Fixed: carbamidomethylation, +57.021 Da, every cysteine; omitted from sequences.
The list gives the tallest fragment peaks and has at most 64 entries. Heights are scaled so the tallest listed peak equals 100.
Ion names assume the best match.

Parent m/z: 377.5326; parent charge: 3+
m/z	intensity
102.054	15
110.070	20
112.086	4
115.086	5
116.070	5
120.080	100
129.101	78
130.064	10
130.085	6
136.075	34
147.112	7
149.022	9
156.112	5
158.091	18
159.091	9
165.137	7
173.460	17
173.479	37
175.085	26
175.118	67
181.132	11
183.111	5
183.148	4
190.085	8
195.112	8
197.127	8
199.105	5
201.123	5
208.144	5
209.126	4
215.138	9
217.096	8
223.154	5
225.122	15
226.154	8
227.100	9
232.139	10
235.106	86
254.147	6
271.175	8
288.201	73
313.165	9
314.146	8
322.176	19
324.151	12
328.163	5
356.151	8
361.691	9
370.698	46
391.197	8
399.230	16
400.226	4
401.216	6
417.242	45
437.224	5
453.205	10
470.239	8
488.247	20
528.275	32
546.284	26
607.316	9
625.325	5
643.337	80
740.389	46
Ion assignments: 175.118 y1 +R; 288.201 y2 +L; 417.242 y3 +E; 209.126 y3²⁺; 546.284 y4 +E; 643.337 y5 +P; 322.176 y5²⁺; 740.389 y6 +P; 370.698 y6²⁺; 391.197 b3 +DFK; 488.247 b4 +P; 158.091 y1-NH3; 271.175 y2-NH3; 399.230 y3-H2O; 528.275 y4-H2O; 625.325 y5-H2O; 313.165 y5-H2O²⁺; 361.691 y6-H2O²⁺; 470.239 b4-H2O; 235.106 a2; 195.112 internal PP; 199.105 internal PE-CO; 226.154 internal KP; 227.100 internal PE; 324.151 internal PPE; 102.054 imm E; 112.086 imm R-NH3; 120.080 imm F
Call: DFKPPEELR [0.99]
Molecular formula: C51H79N13O16; Precursor error: -0.7 ppm; Precursor neutral mass: 1129.576 Da

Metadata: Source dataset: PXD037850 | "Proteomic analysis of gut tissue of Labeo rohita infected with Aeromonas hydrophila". Taxon: Labeo rohita. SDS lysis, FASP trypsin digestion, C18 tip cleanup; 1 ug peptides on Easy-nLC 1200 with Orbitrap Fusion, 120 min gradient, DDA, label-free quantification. Recorded for this sample: material: intestine tissue; treatment: vehicle (PBS injection); time: 48 hours post infection. The sample was digested using trypsin. Fragment spectra were generated by HCD and measured on Orbitrap Fusion.